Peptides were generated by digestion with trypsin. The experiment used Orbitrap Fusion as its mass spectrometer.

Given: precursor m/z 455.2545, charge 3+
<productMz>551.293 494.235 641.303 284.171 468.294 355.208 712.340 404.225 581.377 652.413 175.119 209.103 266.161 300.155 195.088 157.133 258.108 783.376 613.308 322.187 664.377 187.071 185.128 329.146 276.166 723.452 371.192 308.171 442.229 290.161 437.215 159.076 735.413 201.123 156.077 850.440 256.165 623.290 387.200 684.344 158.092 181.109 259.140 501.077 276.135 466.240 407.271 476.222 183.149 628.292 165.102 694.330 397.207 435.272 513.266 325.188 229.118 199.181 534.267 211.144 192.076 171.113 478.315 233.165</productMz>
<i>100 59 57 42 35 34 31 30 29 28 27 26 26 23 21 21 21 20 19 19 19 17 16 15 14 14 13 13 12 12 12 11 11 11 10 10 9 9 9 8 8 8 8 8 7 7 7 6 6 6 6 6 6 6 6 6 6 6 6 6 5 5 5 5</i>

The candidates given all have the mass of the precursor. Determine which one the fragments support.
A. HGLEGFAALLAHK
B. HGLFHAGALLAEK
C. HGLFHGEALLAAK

A fits best.

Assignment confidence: 99%
Explained peaks: 284.171 y2, 355.208 y3, 468.294 y4, 581.377 y5, 652.413 y6, 723.452 y7, 195.088 b2, 308.171 b3, 437.215 b4, 494.235 b5, 641.303 b6, 712.340 b7, 783.376 b8, 266.161 y2-H2O, 290.161 b3-H2O, 476.222 b5-H2O, 623.290 b6-H2O, 694.330 b7-H2O, 466.240 a5, 613.308 a6, 684.344 a7, 157.133 internal-AL-CO, 171.113 internal-GL, 181.109 internal-AH-CO, 185.128 internal-AL, 209.103 internal-AH, 256.165 internal-AAL, 276.135 internal-GFA, 322.187 internal-LAH, 435.272 internal-LLAH
Likely also present: ADLAAADAIFQTR [z=3] - 175.119 y1, 187.071 b2, 276.166 y2, 300.155 b3, 371.192 b4, 404.225 y3, 442.229 b5, 513.266 b6, 551.293 y4, 628.292 b7, 664.377 y5, 735.413 y6, 850.440 y7